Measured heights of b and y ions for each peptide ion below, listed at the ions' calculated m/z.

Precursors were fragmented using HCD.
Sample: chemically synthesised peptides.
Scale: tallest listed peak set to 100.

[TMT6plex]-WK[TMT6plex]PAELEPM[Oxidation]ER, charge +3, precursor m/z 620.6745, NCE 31
175.119 36 y1
304.162 4 y2
387.257 64 b2^2+
416.250 13 b1
435.784 1 b3^2+
471.302 10 b4^2+
535.824 37 b5^2+
544.258 1 y9^2+
548.250 24 y4
592.366 23 b6^2+
656.887 100 b7^2+
677.292 3 y5
705.413 9 b8^2+
722.887 7 y10^2+
773.507 6 b2
778.931 6 b9^2+
790.376 9 y6
843.452 13 b10^2+
919.419 3 y7
990.456 1 y8
1087.509 17 y9
1312.767 6 b7

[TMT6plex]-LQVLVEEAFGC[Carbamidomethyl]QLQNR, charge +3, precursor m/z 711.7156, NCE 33
175.119 13 y1
289.162 17 y2
343.254 6 b1
417.220 23 y3
471.313 16 b2
511.745 5 y8^2+
530.305 22 y4
570.381 59 b3
658.363 15 y5
683.465 100 b4
782.534 66 b5
818.394 22 y6
875.415 97 y7
911.576 45 b6
1022.484 60 y8
1040.619 31 b7
1093.521 20 y9
1111.656 29 b8
1222.563 11 y10
1351.606 6 y11

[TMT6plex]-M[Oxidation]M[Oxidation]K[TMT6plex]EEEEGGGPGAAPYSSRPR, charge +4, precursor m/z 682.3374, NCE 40
175.119 15 y1
258.156 3 y4^2+
272.172 25 y2
301.672 3 y5^2+
377.206 3 b1
383.204 3 y6^2+
428.273 2 y3
431.730 100 y7^2+
441.253 2 b3^2+
467.249 24 y8^2+
502.767 4 y9^2+
505.774 4 b4^2+
515.305 6 y4
531.278 3 y10^2+
570.296 5 b5^2+
579.804 14 y11^2+
602.337 16 y5
608.315 8 y12^2+
634.817 6 b6^2+
636.826 7 y13^2+
665.337 24 y14^2+
699.338 4 b7^2+
727.849 2 b8^2+
729.858 13 y15^2+
735.036 6 y19^3+
756.360 7 b9^2+
765.400 20 y6
784.048 3 y20^3+
784.870 43 b10^2+
794.379 11 y16^2+
858.900 7 y17^2+
861.908 13 b12^2+
862.453 88 y7
897.426 4 b13^2+
923.422 4 y18^2+
933.490 13 y8
1004.527 4 y9
1061.549 6 y10
1158.601 3 y11
1329.666 2 y14

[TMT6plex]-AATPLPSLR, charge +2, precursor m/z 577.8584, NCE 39
175.119 82 y1
288.203 9 y2
301.207 46 b1
372.244 48 b2
375.235 2 y3
472.288 24 y4
473.292 93 b3
570.345 3 b4
585.372 3 y5
682.425 43 y6
683.429 100 b5
783.472 16 y7
854.509 25 y8
867.514 13 b7

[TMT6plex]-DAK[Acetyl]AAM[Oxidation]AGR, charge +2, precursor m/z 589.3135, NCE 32
175.119 60 y1
232.140 16 y2
303.178 29 y3
329.192 29 b4^2+
345.197 100 b1
364.711 33 b5^2+
416.234 27 b2
438.228 45 b6^2+
473.747 9 b7^2+
586.340 67 b3
592.287 29 y6
657.377 57 b4
728.414 73 b5
762.393 17 y7
833.430 38 y8
875.449 22 b6
946.487 17 b7
1003.508 20 b8

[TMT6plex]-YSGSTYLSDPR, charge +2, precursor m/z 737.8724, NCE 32
175.119 8 y1
272.172 100 y2
393.234 4 b1
480.266 2 b2
537.287 1 b3
624.319 3 b4
725.367 4 b5
888.430 5 b6
1001.514 4 b7
1088.546 2 b8
1203.573 45 b9

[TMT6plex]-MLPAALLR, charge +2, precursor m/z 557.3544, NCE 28
175.119 100 y1
288.203 4 y2
361.211 51 b1
474.295 74 b2
640.414 74 y6
642.385 10 b4
713.422 53 b5
753.498 32 y7
826.506 66 b6
939.590 44 b7

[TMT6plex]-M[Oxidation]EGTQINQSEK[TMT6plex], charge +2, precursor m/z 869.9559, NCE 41
376.276 100 y1
377.206 17 b1
505.318 39 y2
506.248 6 b2
592.350 71 y3
617.335 22 y9^2+
720.409 25 y4
792.376 11 b5
834.452 72 y5
947.536 27 y6
1075.594 26 y7
1176.642 6 y8
1233.664 18 y9
1362.706 13 y10

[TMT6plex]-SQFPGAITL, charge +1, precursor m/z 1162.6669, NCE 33
233.150 2 y2
317.202 15 b1
417.271 11 y4
445.261 73 b2
571.345 23 y6
592.329 100 b3
689.382 5 b4
718.413 8 y7
746.403 17 b5
817.441 58 b6
930.525 33 b7
1031.572 11 b8

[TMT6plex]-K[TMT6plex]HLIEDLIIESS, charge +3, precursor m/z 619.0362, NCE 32
106.050 7 y1
193.082 14 y2
322.124 2 y3
362.747 2 b2^2+
419.289 5 b3^2+
475.831 5 b4^2+
540.352 5 b5^2+
597.866 76 b6^2+
654.408 100 b7^2+
710.950 64 b8^2+
767.492 9 b9^2+
832.013 4 b10^2+

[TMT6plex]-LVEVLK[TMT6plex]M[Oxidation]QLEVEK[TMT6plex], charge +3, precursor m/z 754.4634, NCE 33
343.254 100 b1
376.276 100 y1
442.323 50 b2
505.318 50 y2
570.891 100 b6^2+
604.387 100 y3
708.438 100 b8^2+
764.980 100 b9^2+
829.502 50 b10^2+
846.513 100 y5
879.036 50 b11^2+
960.068 50 y12^2+